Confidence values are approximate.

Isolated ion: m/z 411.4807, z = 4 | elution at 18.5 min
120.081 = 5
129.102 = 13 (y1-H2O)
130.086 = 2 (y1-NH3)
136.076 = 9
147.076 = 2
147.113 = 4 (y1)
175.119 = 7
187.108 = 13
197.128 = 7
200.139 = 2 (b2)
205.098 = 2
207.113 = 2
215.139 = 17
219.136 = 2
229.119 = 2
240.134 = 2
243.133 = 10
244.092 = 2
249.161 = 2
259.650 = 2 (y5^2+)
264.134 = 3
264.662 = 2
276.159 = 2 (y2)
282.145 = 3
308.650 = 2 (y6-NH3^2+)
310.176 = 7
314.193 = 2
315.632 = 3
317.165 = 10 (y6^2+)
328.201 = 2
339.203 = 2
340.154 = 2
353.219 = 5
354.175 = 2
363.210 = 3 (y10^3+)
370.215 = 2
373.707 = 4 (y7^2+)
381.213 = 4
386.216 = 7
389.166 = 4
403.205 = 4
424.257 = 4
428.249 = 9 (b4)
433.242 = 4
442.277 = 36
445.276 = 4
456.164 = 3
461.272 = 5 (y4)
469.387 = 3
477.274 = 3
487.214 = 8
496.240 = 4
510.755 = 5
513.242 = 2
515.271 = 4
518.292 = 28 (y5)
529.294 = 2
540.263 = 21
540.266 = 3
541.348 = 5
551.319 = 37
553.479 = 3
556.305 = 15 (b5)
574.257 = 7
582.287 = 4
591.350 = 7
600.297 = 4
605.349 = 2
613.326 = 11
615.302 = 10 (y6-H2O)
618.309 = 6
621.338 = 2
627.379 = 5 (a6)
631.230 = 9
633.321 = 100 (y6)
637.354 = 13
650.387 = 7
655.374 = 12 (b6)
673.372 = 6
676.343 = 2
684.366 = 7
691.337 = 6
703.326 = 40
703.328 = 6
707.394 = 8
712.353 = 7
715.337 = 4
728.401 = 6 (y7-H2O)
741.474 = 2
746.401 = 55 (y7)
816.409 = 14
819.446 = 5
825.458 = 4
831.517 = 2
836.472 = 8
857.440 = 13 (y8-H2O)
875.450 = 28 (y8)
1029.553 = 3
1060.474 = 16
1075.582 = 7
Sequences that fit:
* AKLDQVIELN[+0.9840]GGKEK (prob. 99%)
Molecular formula: C71H123N19O25
Monoisotopic mass: 1641.8938 Da
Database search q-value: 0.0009
Measured neutral mass: 1641.894 Da

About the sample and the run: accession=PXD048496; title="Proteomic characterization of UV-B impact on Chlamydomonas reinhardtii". Biological source: Chlamydomonas reinhardtii. Proteins were proteolysed with trypsin. The instrument was Q Exactive HF.